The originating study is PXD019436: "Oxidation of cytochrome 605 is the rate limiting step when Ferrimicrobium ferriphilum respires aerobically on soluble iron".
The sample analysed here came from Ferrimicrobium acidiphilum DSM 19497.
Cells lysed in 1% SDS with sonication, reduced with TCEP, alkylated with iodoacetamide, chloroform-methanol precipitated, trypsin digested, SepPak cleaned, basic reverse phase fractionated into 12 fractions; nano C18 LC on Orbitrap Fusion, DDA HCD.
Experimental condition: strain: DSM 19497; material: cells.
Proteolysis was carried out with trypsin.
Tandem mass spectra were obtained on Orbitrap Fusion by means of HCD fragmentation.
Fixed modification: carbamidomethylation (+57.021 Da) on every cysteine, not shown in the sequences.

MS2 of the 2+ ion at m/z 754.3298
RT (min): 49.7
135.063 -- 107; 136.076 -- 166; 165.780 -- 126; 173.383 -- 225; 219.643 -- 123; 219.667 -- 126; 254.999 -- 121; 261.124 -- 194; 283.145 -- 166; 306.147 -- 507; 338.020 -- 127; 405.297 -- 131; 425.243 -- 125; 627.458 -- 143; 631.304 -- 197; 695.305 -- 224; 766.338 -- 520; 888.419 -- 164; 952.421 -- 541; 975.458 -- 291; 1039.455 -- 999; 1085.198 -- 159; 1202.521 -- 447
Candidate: SAFYSWASNM(+15.99)EAK 90%
Modified residues: oxidation on M10; Molecular formula: C67H94N16O22S; Matched intensity: 68%; Cleavages seen: 5 of 12; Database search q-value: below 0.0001; Precursor neutral mass: 1506.645 Da
What each peak is: 695.305 = y6; 766.338 = y7; 952.421 = y8; 1039.455 = y9; 1202.521 = y10; 306.147 = b3; 631.304 = y6-CH4SO; 888.419 = y8-CH4SO; 975.458 = y9-CH4SO; 136.076 = imm Y